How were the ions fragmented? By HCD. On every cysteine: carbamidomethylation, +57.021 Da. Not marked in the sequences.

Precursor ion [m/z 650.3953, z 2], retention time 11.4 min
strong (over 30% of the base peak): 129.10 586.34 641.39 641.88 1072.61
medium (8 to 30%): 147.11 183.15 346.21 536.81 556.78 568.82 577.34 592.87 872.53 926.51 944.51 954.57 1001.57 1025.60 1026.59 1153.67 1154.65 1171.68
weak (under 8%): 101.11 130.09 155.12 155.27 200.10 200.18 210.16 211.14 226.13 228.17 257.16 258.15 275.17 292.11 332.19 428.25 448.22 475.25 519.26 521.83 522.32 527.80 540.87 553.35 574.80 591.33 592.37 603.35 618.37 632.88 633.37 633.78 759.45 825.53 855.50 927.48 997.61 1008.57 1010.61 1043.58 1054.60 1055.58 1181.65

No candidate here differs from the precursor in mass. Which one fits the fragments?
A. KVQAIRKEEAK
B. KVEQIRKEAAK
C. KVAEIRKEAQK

C
Matched b and y ions by option: 8 for A, 8 for B and 18 for C.

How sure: 99%
Peak identities:
101.11  a1
129.10  y1-H2O
130.09  y1-NH3
147.11  y1
200.10  AQ internal
200.18  a2
210.16  b2-H2O
211.14  b2-NH3
228.17  b2
257.16  y2-H2O
258.15  y2-NH3
275.17  y2
346.21  y3
428.25  b4
475.25  y4
527.80  y9-H2O 2+
536.81  y9 2+
568.82  b10-NH3 2+
577.34  b10 2+
586.34  y10 2+
603.35  y5
641.39  parent-H2O 2+
641.88  parent-NH3 2+
759.45  y6
825.53  b7
855.50  y7-NH3
872.53  y7
954.57  b8
1001.57  y8
1054.60  y9-H2O
1055.58  y9-NH3
1072.61  y9
1153.67  b10
1154.65  y10-NH3
1171.68  y10